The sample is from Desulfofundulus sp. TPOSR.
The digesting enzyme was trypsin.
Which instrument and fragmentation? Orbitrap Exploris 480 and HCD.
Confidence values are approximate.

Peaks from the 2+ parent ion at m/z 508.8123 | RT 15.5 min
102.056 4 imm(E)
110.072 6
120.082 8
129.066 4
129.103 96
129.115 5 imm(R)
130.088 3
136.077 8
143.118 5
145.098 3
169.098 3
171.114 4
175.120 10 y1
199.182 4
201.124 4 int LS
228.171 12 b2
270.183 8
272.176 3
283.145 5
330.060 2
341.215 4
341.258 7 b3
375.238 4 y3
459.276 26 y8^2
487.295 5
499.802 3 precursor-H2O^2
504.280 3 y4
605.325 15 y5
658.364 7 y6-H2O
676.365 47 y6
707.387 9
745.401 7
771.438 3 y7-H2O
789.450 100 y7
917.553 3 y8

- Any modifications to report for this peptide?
  No, nothing to report.

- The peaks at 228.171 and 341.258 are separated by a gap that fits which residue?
  The gap equals 113.087 and corresponds to leucine or isoleucine (L/I), which has a residue mass of 113.084.

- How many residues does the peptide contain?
  It contains 9 residues.

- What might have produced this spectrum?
  1) VKLATELSR (firm, 99%)

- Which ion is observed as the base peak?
  Peak m/z 789.450 -> y7: the last 7 residues (LATELSR), charge 1+.

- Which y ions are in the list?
  y1, y3, y4, y5, y6, y7 and y8.

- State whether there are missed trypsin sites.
  The enzyme failed to cut after K2, giving a count of 1.